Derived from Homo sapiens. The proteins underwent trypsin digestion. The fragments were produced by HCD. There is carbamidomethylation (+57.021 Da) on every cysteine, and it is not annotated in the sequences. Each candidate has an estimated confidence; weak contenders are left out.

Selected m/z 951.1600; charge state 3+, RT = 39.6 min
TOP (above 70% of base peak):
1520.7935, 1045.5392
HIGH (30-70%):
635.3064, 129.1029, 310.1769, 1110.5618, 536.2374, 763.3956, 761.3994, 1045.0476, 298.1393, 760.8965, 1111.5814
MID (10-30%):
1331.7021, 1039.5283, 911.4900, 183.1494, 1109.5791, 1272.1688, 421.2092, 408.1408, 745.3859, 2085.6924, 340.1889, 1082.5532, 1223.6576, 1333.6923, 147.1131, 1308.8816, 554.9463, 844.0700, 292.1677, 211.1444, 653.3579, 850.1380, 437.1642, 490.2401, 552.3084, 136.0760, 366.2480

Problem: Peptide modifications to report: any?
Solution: Modifications to report: none.

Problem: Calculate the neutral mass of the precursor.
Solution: (m/z − 1.00728) × 3 = 2850.458 Da.

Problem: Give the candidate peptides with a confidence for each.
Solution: KYEDVKPLETQPAEIAEKETLEYK
Match confidence: confident

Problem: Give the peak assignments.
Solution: {"y1-H2O": 129.1029, "imm(Y)": 136.0760, "y1": 147.1131, "int. PL-CO": 183.1494, "int. PL": 211.1444, "b2": 292.1677, "int. PAE": 298.1393, "y2": 310.1769, "int. PLE": 340.1889, "int. YED": 408.1408, "b3": 421.2092, "b4": 536.2374, "y4": 552.3084, "b5": 635.3064, "y5": 653.3579, "b6-H2O": 745.3859, "y13++": 760.8965, "y13++ M+1": 761.3994, "b6": 763.3956, "y8": 1039.5283, "y18++": 1045.0476, "y9": 1110.5618, "y10": 1223.6576, "b11": 1331.7021, "y13": 1520.7935}

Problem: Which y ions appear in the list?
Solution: y1, y2, y4, y5, y8, y9, y10, y13 and y18.

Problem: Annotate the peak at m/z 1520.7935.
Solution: The ion y13 accounts for m/z 1520.7935: the last 13 residues (PAEIAEKETLEYK), charge 1+.

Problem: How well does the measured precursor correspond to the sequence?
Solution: The expected m/z is 951.1586, making the error +1.5 ppm.

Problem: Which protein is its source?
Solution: Dynein axonemal heavy chain 14 (DNAH14, Q0VDD8), residues 211 to 234.